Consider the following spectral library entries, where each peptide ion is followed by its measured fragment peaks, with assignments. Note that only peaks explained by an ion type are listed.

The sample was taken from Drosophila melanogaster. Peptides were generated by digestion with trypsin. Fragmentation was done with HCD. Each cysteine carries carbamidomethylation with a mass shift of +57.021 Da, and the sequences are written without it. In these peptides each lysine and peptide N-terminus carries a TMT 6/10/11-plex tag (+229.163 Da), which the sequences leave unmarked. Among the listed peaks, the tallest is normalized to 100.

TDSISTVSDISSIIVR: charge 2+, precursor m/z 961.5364
BEGIN PEAKS
[158.09, 17] [y1-NH3],
[173.13, 16] [internal SI-CO],
[175.12, 75] [y1],
[185.16, 10] [internal IV-CO],
[189.09, 8] [internal ST],
[201.12, 26] [internal SI],
[213.16, 10] [internal IV],
[230.17, 100] [tag ion],
[257.16, 13] [y2-NH3],
[270.14, 32] [internal SIS-H2O],
[274.19, 10] [y2],
[288.16, 9] [internal SIS],
[316.15, 9] [internal DSI],
[331.22, 9] [b1],
[387.27, 9] [y3],
[403.18, 15] [internal DSIS],
[446.24, 76] [b2],
[505.28, 16] [a3],
[533.28, 46] [b3],
[587.39, 12] [y5],
[618.37, 20] [a4],
[646.36, 30] [b4],
[715.38, 9] [b5-H2O],
[733.39, 26] [b5],
[787.51, 51] [y7],
[816.43, 13] [b6-H2O],
[834.44, 14] [b6],
[915.50, 8] [b7-H2O],
[1135.57, 30] [b9]
END PEAKS
Estimated confidence: very high

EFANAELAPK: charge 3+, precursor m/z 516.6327
BEGIN PEAKS
[120.08, 12] [imm. F],
[157.13, 2] [internal LA-CO],
[158.09, 5] [internal AN-CO],
[173.09, 2] [internal AE-CO],
[185.13, 2] [internal LA],
[186.09, 3] [internal AN],
[201.09, 7] [internal AE],
[230.17, 37] [tag ion],
[237.17, 29] [y2^2+],
[331.22, 4] [a1],
[359.21, 16] [b1],
[376.28, 46] [y1],
[473.33, 100] [y2],
[478.29, 6] [a2],
[506.28, 29] [b2],
[544.37, 13] [y3],
[549.33, 4] [a3],
[577.32, 28] [b3],
[657.45, 4] [y4],
[663.37, 8] [a4],
[691.36, 60] [b4],
[734.41, 10] [a5],
[762.40, 33] [b5],
[863.45, 9] [a6],
[874.42, 3] [b6-NH3],
[891.44, 34] [b6],
[892.45, 38] [b6 iso1]
END PEAKS
Estimated confidence: very high

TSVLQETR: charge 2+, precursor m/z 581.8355
BEGIN PEAKS
[101.07, 11] [imm. Q],
[102.06, 7] [imm. E],
[112.09, 13] [imm. R-NH3],
[157.11, 6] [y1-H2O],
[158.09, 53] [y1-NH3],
[175.12, 88] [y1],
[187.11, 9] [internal SV],
[230.17, 100] [tag ion],
[242.15, 18] [internal LQ],
[258.11, 10] [internal QE],
[259.14, 25] [y2-NH3],
[276.17, 60] [y2],
[303.22, 13] [a1],
[331.22, 9] [b1],
[400.24, 8] [b2-H2O],
[405.21, 7] [y3],
[418.25, 38] [b2],
[489.32, 22] [a3],
[499.31, 10] [b3-H2O],
[517.32, 63] [b3],
[602.41, 10] [a4],
[630.40, 35] [b4],
[730.47, 7] [a5],
[758.46, 17] [b5],
[832.45, 13] [y7]
END PEAKS
Estimated confidence: very high

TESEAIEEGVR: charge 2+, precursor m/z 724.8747
BEGIN PEAKS
[112.09, 10] [imm. R-NH3],
[157.10, 9] [internal GV],
[158.09, 34] [y1-NH3],
[159.08, 11] [internal EG-CO],
[175.12, 99] [y1],
[187.07, 8] [internal EG],
[217.08, 10] [internal ES],
[230.17, 79] [tag ion],
[257.16, 9] [y2-NH3],
[303.22, 16] [a1],
[314.18, 13] [y3-NH3],
[331.21, 56] [y3],
[432.27, 10] [a2],
[547.29, 14] [b3],
[589.29, 9] [y5],
[648.34, 14] [a4],
[676.34, 54] [b4],
[702.38, 12] [y6],
[715.87, 14] [precursor-H2O^2+],
[747.37, 100] [b5],
[773.42, 33] [y7],
[832.46, 10] [a6],
[860.46, 52] [b6],
[902.46, 9] [y8],
[989.50, 74] [b7],
[1100.53, 8] [b8-H2O],
[1118.54, 47] [b8],
[1175.56, 29] [b9]
END PEAKS
Estimated confidence: very high

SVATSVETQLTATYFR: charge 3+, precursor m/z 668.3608
BEGIN PEAKS
[102.06, 25] [imm. E],
[112.09, 11] [imm. R-NH3],
[120.08, 52] [imm. F],
[136.08, 73] [imm. Y],
[145.10, 13] [internal AT-CO],
[158.09, 30] [y1-NH3],
[173.09, 15] [internal AT],
[175.12, 76] [y1],
[197.13, 20] [internal LT-H2O],
[201.12, 13] [internal VE-CO],
[212.10, 15] [internal TQ-H2O],
[215.14, 12] [internal LT],
[229.12, 16] [internal VE],
[230.11, 37] [internal TQ],
[230.17, 70] [tag ion],
[237.12, 22] [internal TY-CO],
[256.13, 24] [internal TAT-H2O],
[265.12, 12] [internal TY],
[274.14, 18] [internal TAT],
[283.14, 26] [internal YF-CO],
[289.21, 10] [a1],
[305.16, 34] [y2-NH3],
[311.14, 13] [internal YF],
[317.20, 58] [b1],
[322.19, 10] [y2],
[388.28, 24] [a2],
[416.27, 75] [b2],
[459.31, 10] [a3],
[468.23, 13] [y3-NH3],
[485.25, 18] [y3],
[487.31, 80] [b3],
[560.36, 15] [a4],
[570.35, 36] [b4-H2O],
[586.30, 25] [y4],
[588.36, 81] [b4],
[647.39, 28] [a5],
[657.34, 20] [y5],
[657.38, 85] [b5-H2O],
[675.39, 100] [b5],
[746.46, 20] [a6],
[756.45, 20] [b6-H2O],
[758.38, 44] [y6],
[774.45, 27] [b6],
[871.47, 24] [y7],
[903.50, 16] [b7]
END PEAKS
Estimated confidence: very high

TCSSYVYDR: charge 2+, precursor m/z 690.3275
BEGIN PEAKS
[112.09, 8] [imm. R-NH3],
[133.04, 4] [imm. C(cam)],
[136.08, 48] [imm. Y],
[157.11, 2] [y1-H2O],
[158.09, 15] [y1-NH3],
[175.12, 100] [y1],
[230.17, 36] [tag ion],
[248.07, 3] [internal CS],
[251.10, 4] [internal SY],
[273.12, 12] [y2-NH3],
[279.10, 5] [internal YD],
[290.15, 4] [y2],
[303.22, 7] [a1],
[320.12, 3] [internal SSY-H2O],
[331.22, 10] [b1],
[335.10, 3] [internal CSS],
[338.14, 3] [internal SSY],
[436.18, 8] [y3-NH3],
[453.21, 6] [y3],
[463.25, 4] [a2],
[491.25, 6] [b2],
[550.29, 5] [a3],
[552.28, 5] [y4],
[578.28, 7] [b3],
[637.32, 9] [a4],
[647.30, 11] [b4-H2O],
[665.31, 31] [b4],
[681.32, 4] [precursor-H2O^2+],
[715.34, 4] [y5],
[800.38, 21] [a5],
[802.38, 5] [y6],
[810.37, 7] [b5-H2O],
[828.38, 38] [b5],
[889.41, 7] [y7],
[899.45, 5] [a6],
[927.45, 18] [b6],
[1049.44, 11] [y8],
[1205.54, 8] [b8]
END PEAKS
Estimated confidence: very high